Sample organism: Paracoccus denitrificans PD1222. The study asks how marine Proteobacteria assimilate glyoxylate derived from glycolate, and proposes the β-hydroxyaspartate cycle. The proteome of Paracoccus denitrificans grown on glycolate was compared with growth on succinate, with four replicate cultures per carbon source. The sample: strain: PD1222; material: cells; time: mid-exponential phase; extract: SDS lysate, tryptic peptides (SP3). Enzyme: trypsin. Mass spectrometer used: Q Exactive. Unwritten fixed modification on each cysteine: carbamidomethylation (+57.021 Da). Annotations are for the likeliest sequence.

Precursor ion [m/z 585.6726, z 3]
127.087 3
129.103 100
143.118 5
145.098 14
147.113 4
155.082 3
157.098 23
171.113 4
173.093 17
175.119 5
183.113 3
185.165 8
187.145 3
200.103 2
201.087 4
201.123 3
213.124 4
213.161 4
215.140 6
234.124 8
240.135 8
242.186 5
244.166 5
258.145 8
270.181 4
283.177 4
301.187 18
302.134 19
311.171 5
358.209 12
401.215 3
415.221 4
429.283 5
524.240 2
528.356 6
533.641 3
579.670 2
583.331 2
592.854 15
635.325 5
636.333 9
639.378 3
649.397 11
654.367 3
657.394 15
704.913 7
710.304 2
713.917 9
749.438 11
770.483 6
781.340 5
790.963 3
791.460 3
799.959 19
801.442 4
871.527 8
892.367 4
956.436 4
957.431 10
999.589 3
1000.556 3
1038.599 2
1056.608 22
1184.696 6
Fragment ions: 147.113 y(1) +K, 244.166 y(2) +P, 301.187 y(3) +G, 429.283 y(4) +K, 528.356 y(5) +V, 657.394 y(6) +E, 770.483 y(7) +I, 871.527 y(8) +T, 999.589 y(9) +Q, 1056.608 y(10) +G, 1184.696 y(11) +K, 592.854 y(11)++, 649.397 y(12)++ +I, 713.917 y(13)++ +E, 749.438 y(14)++ +A, 799.959 y(15)++ +T, 533.641 y(15)+++, 157.098 b(2) +GV, 258.145 b(3) +T, 283.177 y(3)-H2O, 639.378 y(6)-H2O, 1038.599 y(10)-H2O, 704.913 y(13)-H2O++, 790.963 y(15)-H2O++, 240.135 b(3)-H2O, 311.171 b(4)-H2O, 129.103 a(2), 579.670 precursor-H2O+++, 127.087 internal-GP-CO, 145.098 internal-TA-CO, 155.082 internal-GP, 173.093 internal-TA, 183.113 internal-VT-H2O, 187.145 internal-TI-CO, 201.087 internal-AE, 201.123 internal-VT, 215.140 internal-TI, 242.186 internal-IK, 302.134 internal-TAE, 415.221 internal-TAEI, 791.460 y(15)-H2O++ iso1
ID: GVTAEIKGQTIEVKGPK
Probability correct: 99%
PTMs: none; Calculated monoisotopic mass: 1753.9938 Da; Precursor mass error: +1.2 ppm; Matched intensity: 79%; Backbone bonds with an ion: 15 of 16; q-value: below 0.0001; Protein: Large ribosomal subunit protein uL6 (rplF, A1B042); Protein positions: 14-30; Taxon: Paracoccus denitrificans; Order taken from the database: G1-V2